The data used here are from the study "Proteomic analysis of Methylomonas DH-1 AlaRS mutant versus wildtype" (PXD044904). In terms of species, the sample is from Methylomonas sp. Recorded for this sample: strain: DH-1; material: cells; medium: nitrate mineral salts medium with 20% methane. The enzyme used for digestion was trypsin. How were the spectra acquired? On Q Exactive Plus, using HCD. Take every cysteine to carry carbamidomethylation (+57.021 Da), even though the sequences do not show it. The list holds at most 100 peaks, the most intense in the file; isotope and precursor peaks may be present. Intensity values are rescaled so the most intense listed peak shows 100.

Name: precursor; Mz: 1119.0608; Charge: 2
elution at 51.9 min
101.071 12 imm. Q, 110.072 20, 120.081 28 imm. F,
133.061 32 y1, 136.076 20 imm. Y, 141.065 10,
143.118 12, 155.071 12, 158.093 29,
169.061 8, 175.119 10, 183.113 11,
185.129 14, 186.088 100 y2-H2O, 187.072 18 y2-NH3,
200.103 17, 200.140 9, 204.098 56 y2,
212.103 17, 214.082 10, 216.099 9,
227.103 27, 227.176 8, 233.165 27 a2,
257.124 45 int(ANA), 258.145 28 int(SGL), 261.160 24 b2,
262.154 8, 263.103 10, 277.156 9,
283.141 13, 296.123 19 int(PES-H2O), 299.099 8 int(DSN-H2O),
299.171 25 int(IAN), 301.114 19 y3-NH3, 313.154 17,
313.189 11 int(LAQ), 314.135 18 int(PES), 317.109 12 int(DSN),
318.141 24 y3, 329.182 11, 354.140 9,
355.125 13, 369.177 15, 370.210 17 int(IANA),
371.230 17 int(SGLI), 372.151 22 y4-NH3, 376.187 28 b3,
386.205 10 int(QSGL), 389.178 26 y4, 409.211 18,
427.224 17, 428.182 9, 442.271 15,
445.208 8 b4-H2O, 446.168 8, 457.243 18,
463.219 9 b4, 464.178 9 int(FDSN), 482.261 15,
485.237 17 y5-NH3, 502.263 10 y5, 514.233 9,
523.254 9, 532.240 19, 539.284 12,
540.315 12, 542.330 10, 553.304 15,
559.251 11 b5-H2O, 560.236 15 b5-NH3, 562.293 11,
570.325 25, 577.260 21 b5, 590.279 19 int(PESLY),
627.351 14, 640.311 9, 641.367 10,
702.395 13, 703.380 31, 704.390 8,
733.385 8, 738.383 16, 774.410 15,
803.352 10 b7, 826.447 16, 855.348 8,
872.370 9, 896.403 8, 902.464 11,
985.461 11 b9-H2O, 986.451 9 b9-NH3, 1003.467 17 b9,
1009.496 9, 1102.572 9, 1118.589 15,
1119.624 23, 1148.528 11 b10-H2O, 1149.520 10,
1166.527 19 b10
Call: LFDSNPESLYLAQSGLIANAN
Assignment confidence: 0.99
Elemental formula: C99H153N25O34
Monoisotopic mass: 2236.1012 Da
Intensity explained: 51%
Protein match: Membrane protein insertase YidC (yidC, A0A177NMP4)
Location: 130-150
Cleavage: one end was not made by the enzyme